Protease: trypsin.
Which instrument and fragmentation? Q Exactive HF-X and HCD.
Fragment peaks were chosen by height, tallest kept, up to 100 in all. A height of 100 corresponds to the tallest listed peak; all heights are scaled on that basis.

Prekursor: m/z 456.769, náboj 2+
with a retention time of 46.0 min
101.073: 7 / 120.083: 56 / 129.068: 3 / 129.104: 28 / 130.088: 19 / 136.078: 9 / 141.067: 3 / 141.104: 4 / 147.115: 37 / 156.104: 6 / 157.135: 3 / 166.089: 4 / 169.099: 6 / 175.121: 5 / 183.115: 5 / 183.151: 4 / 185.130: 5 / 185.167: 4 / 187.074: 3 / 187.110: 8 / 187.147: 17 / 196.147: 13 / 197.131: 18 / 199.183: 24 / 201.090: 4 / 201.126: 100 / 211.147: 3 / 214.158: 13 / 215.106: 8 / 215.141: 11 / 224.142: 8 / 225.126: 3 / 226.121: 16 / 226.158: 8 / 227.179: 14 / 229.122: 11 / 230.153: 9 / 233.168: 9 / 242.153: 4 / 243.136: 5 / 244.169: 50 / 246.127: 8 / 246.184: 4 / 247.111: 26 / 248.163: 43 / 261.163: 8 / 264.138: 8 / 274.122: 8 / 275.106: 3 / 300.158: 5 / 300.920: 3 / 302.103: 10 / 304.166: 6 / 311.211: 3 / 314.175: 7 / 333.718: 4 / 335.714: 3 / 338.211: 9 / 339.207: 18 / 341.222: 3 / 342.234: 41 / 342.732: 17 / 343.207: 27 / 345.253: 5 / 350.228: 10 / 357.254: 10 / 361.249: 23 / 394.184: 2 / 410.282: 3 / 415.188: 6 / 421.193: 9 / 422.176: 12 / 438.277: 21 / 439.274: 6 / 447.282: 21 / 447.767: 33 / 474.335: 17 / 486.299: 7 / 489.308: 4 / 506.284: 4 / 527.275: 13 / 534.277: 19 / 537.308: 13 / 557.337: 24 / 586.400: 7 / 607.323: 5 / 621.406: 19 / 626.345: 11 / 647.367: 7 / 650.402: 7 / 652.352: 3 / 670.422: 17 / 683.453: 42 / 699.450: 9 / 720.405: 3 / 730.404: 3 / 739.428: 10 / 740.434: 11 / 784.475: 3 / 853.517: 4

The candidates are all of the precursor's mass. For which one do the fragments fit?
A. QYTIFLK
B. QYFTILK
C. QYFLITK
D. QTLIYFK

C fits best.

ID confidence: 0.99
Assignments: 147.115 y1 +K, 248.163 y2 +T, 361.249 y3 +I, 474.335 y4 +L, 621.406 y5 +F, 784.475 y6 +Y, 129.104 y1-18, 130.088 y1-17, 230.153 y2-18, 274.122 b2-18, 275.106 b2-17, 421.193 b3-18, 422.176 b3-17, 534.277 b4-18, 647.367 b5-18, 101.073 a1, 264.138 a2, 447.767 p-18(2+), 120.083 imm F, 136.078 imm Y
Likely co-fragmented peptide: VDADLIIVGAHSR [z=3] - 175.121 y1, 215.106 b2, 527.275 y5, 626.345 y6, 739.428 y7, 740.434 b7